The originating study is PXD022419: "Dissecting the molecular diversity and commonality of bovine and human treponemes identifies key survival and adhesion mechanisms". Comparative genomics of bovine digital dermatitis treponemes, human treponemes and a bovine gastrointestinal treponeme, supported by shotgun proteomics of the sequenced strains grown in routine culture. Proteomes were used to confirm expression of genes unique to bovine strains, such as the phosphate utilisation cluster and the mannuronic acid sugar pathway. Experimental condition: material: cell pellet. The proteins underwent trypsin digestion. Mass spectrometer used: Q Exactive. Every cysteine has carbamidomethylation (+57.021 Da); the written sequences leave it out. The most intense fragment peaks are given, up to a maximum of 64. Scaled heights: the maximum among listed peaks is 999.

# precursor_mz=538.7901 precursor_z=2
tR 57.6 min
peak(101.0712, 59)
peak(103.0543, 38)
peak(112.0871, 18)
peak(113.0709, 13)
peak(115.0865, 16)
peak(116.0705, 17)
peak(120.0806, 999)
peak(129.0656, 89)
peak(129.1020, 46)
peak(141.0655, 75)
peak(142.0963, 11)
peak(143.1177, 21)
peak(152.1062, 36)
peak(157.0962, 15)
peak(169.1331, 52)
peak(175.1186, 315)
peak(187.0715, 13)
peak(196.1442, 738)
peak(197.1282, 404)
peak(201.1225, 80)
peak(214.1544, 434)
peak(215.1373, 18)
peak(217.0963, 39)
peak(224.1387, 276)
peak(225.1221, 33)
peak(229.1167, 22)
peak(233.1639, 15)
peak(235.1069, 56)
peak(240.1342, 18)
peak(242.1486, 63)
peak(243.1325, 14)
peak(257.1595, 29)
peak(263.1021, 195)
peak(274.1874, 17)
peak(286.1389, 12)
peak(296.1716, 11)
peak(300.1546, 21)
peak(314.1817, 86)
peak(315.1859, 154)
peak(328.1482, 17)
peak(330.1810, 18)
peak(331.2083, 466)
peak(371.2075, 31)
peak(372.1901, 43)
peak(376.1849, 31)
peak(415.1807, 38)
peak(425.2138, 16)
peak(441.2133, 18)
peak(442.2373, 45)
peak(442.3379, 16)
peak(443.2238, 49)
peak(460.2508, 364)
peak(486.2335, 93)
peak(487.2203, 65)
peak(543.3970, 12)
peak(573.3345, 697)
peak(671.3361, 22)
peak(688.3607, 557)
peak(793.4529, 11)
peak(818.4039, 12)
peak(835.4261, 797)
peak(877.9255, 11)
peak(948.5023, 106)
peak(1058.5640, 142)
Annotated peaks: 175.1186: y1, 274.1874: y2, 331.2083: y3, 460.2508: y4, 573.3345: y5, 688.3607: y6, 835.4261: y7, 242.1486: b2, 257.1595: y2-17, 314.1817: y3-17, 442.2373: y4-18, 443.2238: y4-17, 671.3361: y6-17, 818.4039: y7-17, 224.1387: b2-18, 225.1221: b2-17, 371.2075: b3-18, 372.1901: b3-17, 486.2335: b4-18, 487.2203: b4-17, 101.0712: a1, 214.1544: a2, 129.1020: internal GV-28, 157.0962: internal GV, 187.0715: internal EG, 201.1225: internal DI-28, 215.1373: internal IE-28, 229.1167: internal DI, 235.1069: internal FD-28, 243.1325: internal IE, 263.1021: internal FD, 286.1389: internal EGV, 300.1546: internal IEG, 376.1849: internal LFD, 415.1807: internal DIEG, 112.0871: R-17 immonium, 120.0806: F immonium
Sequence: QLFDIEGVR (very strong)
Modifications: none
Calculated mass: 1075.5662 Da
Cleavages seen: 7 of 8
Protein match: 2',3'-cyclic-nucleotide 2'-phosphodiesterase/3'-nucleotidase (HMPREF9195_00555, A0AA87TFS9)
Observed mass: 1075.566 Da
Cleavage: one end was not made by the enzyme